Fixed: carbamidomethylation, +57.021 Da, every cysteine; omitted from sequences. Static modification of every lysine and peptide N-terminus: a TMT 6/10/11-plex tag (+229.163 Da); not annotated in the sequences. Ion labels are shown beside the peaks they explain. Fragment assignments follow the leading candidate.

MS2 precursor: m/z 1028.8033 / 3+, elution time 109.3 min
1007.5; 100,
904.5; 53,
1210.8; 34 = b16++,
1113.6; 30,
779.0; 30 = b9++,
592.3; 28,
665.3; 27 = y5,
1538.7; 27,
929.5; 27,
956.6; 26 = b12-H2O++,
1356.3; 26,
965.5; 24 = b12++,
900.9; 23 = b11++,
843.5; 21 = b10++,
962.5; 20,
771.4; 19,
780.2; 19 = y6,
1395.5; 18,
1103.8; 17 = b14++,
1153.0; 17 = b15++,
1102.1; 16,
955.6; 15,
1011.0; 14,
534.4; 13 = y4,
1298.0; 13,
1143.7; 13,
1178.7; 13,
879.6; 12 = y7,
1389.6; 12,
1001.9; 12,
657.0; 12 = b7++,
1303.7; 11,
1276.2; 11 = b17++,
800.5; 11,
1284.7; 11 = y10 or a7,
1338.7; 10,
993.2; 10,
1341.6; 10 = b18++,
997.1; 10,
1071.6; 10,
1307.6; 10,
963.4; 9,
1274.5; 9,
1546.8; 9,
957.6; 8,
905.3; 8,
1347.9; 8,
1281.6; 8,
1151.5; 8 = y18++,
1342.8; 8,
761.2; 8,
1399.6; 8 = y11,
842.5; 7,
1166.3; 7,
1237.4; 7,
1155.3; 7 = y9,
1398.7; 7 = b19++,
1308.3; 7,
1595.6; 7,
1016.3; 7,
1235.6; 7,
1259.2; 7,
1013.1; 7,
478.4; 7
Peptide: KPVWVDEEDEDEEM(+15.99)VDMMNNR
Probability correct: 99%
Other candidates: n/a
Modified residues: oxidation on M14; Molecular formula: C123[13C]8H204N30[15N]2O47S3; Calculated mass: 3083.3928 Da; Explained intensity: 33%; Backbone bonds with an ion: 12 of 20; From protein: U3 small nucleolar RNA-associated protein 18 homolog (UTP18, Q9Y5J1); Location: 139-159; Measured neutral mass: 3083.388 Da; Stretches of unproven order: K1-V3, W4-E7, E8-D9, E13-M14, N20-R21

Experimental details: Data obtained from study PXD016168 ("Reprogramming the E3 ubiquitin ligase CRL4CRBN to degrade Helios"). Source species: Homo sapiens. Conditions of this sample: run type: fraction series; strain: Jurkat; material: cells; health: T-cell acute lymphoblastic leukemia cell line; time: 4 hours; tmt channels: vehicle (DMSO) x3, ALV1 1 µM, ALV2 1 µM; fraction: 24. The sample was digested using trypsin. Run on Orbitrap Fusion Lumos, fragmented with CID. Fragment tolerance: 0.5 m/z.